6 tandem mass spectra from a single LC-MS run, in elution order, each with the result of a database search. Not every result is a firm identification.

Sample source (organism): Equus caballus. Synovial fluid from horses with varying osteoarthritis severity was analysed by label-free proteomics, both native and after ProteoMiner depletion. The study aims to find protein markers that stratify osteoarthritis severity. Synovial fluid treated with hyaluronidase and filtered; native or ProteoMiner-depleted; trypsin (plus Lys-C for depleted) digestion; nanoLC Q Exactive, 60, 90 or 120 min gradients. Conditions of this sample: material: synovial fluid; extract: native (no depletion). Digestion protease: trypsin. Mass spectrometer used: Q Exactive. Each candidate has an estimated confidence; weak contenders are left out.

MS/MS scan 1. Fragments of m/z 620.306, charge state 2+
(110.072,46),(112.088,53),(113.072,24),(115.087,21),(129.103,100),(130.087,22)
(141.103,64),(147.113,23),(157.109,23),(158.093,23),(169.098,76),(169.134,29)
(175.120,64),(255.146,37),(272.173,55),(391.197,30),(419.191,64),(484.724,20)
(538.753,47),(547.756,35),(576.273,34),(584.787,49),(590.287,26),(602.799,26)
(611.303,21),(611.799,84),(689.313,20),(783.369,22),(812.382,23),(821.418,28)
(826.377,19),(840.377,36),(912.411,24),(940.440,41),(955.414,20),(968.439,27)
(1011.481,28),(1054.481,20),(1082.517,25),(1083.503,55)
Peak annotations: 169.098 (b2+), 175.120 (y1+), 141.103 (a2+), 419.191 (b4+), 272.173 (y2+), 112.088 (Imm-R-NH3), 584.787 (y9++), 110.072 (Imm-H), 940.440 (a8+), 255.146 (y2-NH3+), 840.377 (b7+), 576.273 (y9-NH3++), 391.197 (a4+), 821.418 (y6+), 968.439 (b8+), 158.093 (y1-NH3+), 812.382 (a7+), 157.109 (y1-H2O+), 611.303 (precursor-H2O++), 1054.481 (y8-NH3+), 955.414 (y7-NH3+), 484.724 (b8++)
Hits:
1. APVEHFHQPR with a sodium ion in place of a proton (+21.982 Da) (unlocalised) [fairly high, 90%]

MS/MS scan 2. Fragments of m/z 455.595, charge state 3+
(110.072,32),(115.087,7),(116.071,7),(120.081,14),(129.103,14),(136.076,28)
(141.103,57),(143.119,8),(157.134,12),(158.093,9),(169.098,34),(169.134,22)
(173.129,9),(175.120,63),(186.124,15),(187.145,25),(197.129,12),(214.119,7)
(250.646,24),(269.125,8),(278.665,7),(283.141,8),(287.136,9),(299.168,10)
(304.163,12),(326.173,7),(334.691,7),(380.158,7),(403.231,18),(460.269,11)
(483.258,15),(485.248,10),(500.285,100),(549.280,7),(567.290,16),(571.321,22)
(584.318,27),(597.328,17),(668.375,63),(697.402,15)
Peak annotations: 500.285 (y4+), 175.120 (y1+), 668.375 (y6+), 141.103 (internal-PA-CO), 169.098 (internal-PA), 584.318 (b5+), 250.646 (y4++), 169.134 (internal-PV-CO), 571.321 (y5+), 403.231 (y3+), 567.290 (b5-NH3+), 483.258 (y4-NH3+), 697.402 (b6+), 129.103 (a1+), 304.163 (y2+), 197.129 (internal-PV), 287.136 (y2-NH3+), 158.093 (y1-NH3+), 334.691 (y6++), 326.173 (internal-PVE)
Hits:
1. [+57.0215]-VNNKALPAPVER [low, 45%]
2. VNNK[+57.0215]ALPAPVER [very low, 25%]
3. something unlisted [very low, 30%]

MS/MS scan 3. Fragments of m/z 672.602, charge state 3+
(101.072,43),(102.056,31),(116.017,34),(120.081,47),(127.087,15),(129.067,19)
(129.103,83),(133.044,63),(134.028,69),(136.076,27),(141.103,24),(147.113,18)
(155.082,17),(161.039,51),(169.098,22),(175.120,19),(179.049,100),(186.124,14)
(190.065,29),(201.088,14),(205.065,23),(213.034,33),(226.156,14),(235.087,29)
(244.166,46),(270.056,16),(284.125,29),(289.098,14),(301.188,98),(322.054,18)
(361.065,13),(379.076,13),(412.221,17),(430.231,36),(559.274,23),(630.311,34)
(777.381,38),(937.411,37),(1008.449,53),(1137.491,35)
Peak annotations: 301.188 (y3+), 129.103 (y1-H2O+), 133.044 (a1+), 1008.449 (y9+), 120.081 (Imm-F), 244.166 (y2+), 101.072 (internal-GA-CO), 777.381 (y7+), 937.411 (y8+), 430.231 (y4+), 1137.491 (y10+), 630.311 (y6+), 102.056 (Imm-E), 284.125 (internal-EGP), 559.274 (y5+), 129.067 (internal-GA), 147.113 (y1+), 155.082 (internal-GP), 412.221 (y4-H2O+), 127.087 (internal-GP-CO), 201.088 (internal-AE), 226.156 (y2-H2O+), 289.098 (internal-C[+57.0215]GA)
Hits:
1. C[+57.0215]C[+57.0215]GAEDK[+58.0055]EAC[+57.0215]FAEEGPK [low, 40%]
2. [+58.0055]-C[+57.0215]C[+57.0215]GAEDKEAC[+57.0215]FAEEGPK [very low, 30%]
3. something unlisted [very low, 30%]

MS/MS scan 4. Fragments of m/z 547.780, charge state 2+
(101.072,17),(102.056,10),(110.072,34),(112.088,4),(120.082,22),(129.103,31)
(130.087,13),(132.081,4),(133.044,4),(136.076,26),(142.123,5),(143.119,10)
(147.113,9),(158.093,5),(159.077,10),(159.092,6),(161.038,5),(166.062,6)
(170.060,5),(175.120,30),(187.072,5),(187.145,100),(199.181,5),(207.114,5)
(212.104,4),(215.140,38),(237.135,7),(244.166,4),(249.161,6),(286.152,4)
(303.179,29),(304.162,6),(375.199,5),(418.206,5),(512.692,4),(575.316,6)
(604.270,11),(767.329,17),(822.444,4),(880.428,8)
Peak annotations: 187.145 (a2+), 215.140 (b2+), 175.120 (y1+), 136.076 (Imm-Y), 767.329 (y6+), 604.270 (y5+), 102.056 (Imm-E), 159.077 (internal-AN[+0.9840]-CO), 304.162 (y2+), 418.206 (y3+), 158.093 (y1-NH3+), 187.072 (internal-AN[+0.9840]), 286.152 (y2-H2O+), 112.088 (Imm-R-NH3)
Hits:
1. TLIYAN[+0.9840]NER [fairly high, 85%]
2. TLIYANN[+0.9840]ER [very low, 10%]
Modifications: deamidation on N6
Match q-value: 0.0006

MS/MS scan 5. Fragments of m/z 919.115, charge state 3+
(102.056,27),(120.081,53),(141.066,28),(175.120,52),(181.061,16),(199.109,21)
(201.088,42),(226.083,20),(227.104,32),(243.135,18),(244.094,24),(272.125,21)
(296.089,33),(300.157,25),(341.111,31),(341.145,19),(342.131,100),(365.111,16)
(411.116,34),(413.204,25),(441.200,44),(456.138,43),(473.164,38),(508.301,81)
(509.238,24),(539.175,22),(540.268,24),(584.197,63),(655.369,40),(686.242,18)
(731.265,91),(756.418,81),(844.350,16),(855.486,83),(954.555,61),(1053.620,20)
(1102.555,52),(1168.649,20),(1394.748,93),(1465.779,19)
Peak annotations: 342.131 (internal-PED), 1394.748 (y12+), 731.265 (b6-H2O+), 855.486 (y7+), 756.418 (y6+), 508.301 (y4+), 584.197 (b5-H2O+), 954.555 (y8+), 120.081 (Imm-F), 175.120 (y1+), 441.200 (internal-PEDV), 456.138 (b4-H2O+), 201.088 (internal-AE), 655.369 (y5+), 227.104 (internal-PE), 341.111 (b3-H2O+), 102.056 (Imm-E), 300.157 (internal-EVA), 540.268 (internal-PEDVV), 244.094 (b2+), 272.125 (internal-AEA), 199.109 (internal-PE-CO), 1053.620 (y9+), 226.083 (b2-H2O+), 1168.649 (y10+), 1465.779 (y13+), 243.135 (internal-LE), 844.350 (b7-H2O+)
Hits:
1. [+57.0215]-EGDDQFLEVAEAPEDVVVTFPVHR [very low, 25%]
2. E[+57.0215]GDDQFLEVAEAPEDVVVTFPVHR [very low, 15%]
3. something unlisted [low, 60%]

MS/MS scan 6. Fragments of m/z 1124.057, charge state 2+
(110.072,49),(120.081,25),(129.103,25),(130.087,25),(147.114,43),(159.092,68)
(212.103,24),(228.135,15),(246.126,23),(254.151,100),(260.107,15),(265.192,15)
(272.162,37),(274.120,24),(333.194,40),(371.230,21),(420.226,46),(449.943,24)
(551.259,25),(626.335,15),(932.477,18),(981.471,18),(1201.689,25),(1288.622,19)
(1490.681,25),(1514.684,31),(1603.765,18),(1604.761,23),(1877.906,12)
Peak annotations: 254.151 (b3-H2O+), 159.092 (Imm-W), 420.226 (y3+), 147.114 (y1+), 333.194 (y2+), 272.162 (b3+), 1514.684 (b14+), 1490.681 (y13+), 130.087 (y1-NH3+), 129.103 (y1-H2O+), 120.081 (Imm-F), 274.120 (internal-SW), 246.126 (internal-SW-CO), 1604.761 (y14+ isotope), 371.230 (b4+), 1288.622 (y11+), 1603.765 (y14+), 260.107 (internal-VC[+57.0215]), 626.335 (b6-H2O+)
Hits:
1. ATVVC[+57.0215]LISDFSPSDLTVSWK with a sodium ion in place of a proton (+21.982 Da) (unlocalised) [low, 40%]
2. something unlisted [low, 60%]